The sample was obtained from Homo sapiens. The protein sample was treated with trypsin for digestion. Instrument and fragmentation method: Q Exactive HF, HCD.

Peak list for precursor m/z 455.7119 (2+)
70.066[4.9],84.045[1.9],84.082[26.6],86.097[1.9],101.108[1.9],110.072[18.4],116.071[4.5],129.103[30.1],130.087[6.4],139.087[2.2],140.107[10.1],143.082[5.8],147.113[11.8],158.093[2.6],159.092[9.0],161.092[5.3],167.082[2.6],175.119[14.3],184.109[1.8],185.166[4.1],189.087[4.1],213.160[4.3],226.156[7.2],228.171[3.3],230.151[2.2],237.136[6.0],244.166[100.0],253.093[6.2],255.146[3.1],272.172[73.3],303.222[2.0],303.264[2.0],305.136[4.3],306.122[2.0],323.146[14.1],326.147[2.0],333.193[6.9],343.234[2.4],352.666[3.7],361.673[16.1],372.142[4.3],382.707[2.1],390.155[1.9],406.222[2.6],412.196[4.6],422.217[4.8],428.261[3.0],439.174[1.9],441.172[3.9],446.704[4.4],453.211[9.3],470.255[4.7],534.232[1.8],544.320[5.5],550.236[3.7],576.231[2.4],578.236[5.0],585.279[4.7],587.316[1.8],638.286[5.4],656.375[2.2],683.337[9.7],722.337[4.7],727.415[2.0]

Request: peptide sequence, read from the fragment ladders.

Given a precursor m/z of 455.7119 and a charge of 2+, the neutral mass equals 909.409 Da.

y series from the C-terminal end, starting value H2O + H+ (19.018):
y1 147.113: +128.095 = K
y2 333.193: +186.080 = W
y3 470.255: +137.062 = H
y4 585.279: +115.024 = D
y5 722.337: +137.058 = H
End of the y ladder to MH+: 188.08 = tentatively G + M, or S + T, order unknown

b series from the N-terminal end, starting value H+ (1.007):
b2 189.087: +188.080 = tentatively G + M, or S + T, order unknown
b3 326.147: +137.060 = H
b4 441.172: +115.025 = D
b5 578.236: +137.064 = H
End of the b ladder to MH+ - H2O: 314.17 = tentatively K + W, order unknown

What the steps support is <188.080>HDHWK; they leave the rest open.

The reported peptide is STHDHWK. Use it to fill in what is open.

188.080 Da is ST, whose residues add up to 188.080.
Total: 909.409 Da calculated, 909.409 Da from the precursor.

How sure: confident, 99%
Ions assigned:
Imm-K-NH3: 84.082
Imm-K: 101.108
Imm-H: 110.072
y1-H2O: 129.103
y1-NH3: 130.087
y1: 147.113
Imm-W: 159.092
a2: 161.092
b2: 189.087
b3: 326.147
y2: 333.193
y5-H2O 2+: 352.666
y5 2+: 361.673
HDH internal: 390.155
y6 2+: 412.196
DHW internal: 439.174
b4: 441.172
precursor-H2O 2+: 446.704
y3: 470.255
a5: 550.236
HDHW internal: 576.231
b5: 578.236
y4: 585.279
y5: 722.337